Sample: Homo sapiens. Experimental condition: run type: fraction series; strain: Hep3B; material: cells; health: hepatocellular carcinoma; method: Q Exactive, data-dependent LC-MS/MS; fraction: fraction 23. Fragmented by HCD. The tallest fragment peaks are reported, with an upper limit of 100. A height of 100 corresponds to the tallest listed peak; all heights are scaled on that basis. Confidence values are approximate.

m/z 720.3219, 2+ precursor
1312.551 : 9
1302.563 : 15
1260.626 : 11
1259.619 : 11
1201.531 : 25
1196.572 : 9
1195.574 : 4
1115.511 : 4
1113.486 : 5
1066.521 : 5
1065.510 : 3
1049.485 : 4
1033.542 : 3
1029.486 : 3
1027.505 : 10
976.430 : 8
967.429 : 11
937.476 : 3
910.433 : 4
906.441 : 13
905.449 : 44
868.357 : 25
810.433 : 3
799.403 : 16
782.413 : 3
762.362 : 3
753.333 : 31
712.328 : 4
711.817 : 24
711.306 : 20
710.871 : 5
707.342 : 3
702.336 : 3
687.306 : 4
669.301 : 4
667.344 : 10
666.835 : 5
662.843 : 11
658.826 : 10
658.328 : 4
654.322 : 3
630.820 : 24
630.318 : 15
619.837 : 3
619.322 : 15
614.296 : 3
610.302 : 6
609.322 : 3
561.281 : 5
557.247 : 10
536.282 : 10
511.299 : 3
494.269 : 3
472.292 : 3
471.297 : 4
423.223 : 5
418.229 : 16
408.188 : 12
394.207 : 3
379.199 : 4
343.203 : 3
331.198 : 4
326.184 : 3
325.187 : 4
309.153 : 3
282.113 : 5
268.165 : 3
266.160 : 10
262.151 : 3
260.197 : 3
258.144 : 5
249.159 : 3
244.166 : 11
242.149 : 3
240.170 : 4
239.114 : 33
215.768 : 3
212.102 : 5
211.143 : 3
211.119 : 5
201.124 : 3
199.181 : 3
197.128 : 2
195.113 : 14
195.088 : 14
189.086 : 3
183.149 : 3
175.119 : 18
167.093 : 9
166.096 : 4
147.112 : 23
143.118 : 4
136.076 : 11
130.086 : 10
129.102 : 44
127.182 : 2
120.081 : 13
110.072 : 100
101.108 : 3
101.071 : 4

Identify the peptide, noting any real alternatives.
HTSFVN(+0.98)SC(+57.02)YPAR
Chance of being right: 0.99
Other contenders: none

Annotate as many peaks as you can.
175.119: y1 +R, 343.203: y3 +PA, 753.333: y6 +SC(+57.02)Y, 868.357: y7 +N(+0.98), 967.429: y8 +V, 1201.531: y10 +SF, 1302.563: y11 +T, 239.114: b2 +HT, 687.306: b6, 326.184: y3-17, 669.301: b6-18, 211.119: a2, 711.306: precursor-18^2, 711.817: precursor-17^2, 110.072: imm. H, 120.081: imm. F, 136.076: imm. Y

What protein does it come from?
U5 small nuclear ribonucleoprotein 40 kDa protein (SNRNP40, Q96DI7), residues 150 to 161.

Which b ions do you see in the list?
b2 and b6.